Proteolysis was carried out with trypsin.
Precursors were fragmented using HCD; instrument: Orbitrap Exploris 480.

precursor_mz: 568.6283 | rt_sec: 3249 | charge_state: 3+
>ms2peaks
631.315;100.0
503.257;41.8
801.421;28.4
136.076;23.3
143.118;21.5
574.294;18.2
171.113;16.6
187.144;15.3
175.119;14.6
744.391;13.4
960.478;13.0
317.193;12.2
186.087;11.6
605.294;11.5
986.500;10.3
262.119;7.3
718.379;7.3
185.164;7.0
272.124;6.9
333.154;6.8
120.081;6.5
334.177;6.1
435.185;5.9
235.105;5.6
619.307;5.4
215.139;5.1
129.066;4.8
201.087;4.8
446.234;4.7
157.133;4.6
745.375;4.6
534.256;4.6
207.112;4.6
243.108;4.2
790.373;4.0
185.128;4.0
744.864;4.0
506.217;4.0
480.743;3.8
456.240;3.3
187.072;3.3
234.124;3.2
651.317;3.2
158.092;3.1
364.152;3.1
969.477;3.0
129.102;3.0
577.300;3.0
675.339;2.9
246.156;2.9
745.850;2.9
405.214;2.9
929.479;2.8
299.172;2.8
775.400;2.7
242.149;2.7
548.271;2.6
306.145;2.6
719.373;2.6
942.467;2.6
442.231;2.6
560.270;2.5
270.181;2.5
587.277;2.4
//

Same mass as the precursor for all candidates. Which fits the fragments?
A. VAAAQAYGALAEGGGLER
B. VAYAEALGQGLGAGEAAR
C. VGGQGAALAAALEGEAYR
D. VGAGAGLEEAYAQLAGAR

VAYAEALGQGLGAGEAAR, choice B.

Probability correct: 0.99
Annotated peaks: {"175.119": "y1+ +R", "246.156": "y2+ +A", "317.193": "y3+ +A", "446.234": "y4+ +E", "503.257": "y5+ +G", "574.294": "y6+ +A", "631.315": "y7+ +G", "801.421": "y9+ +GL", "929.479": "y10+ +Q", "986.500": "y11+ +G", "171.113": "b2+ +VA", "334.177": "b3+ +Y", "405.214": "b4+ +A", "534.256": "b5+ +E", "605.294": "b6+ +A", "718.379": "b7+ +L", "775.400": "b8+ +G", "960.478": "b10+ +QG", "158.092": "y1-NH3+", "456.240": "y10-H2O++", "969.477": "y11-NH3+", "577.300": "y13-NH3++", "587.277": "b6-H2O+", "942.467": "b10-H2O+", "143.118": "a2+", "129.066": "internal GA", "157.133": "internal AL-CO", "185.128": "internal AL", "186.087": "internal GQ", "187.072": "internal GE", "201.087": "internal AE", "207.112": "internal AY-CO", "235.105": "internal AY", "242.149": "internal ALG", "243.108": "internal GQG", "272.124": "internal AEA", "299.172": "internal LGQ", "306.145": "internal AYA", "364.152": "internal YAE", "435.185": "internal AYAE", "136.076": "immonium Y"}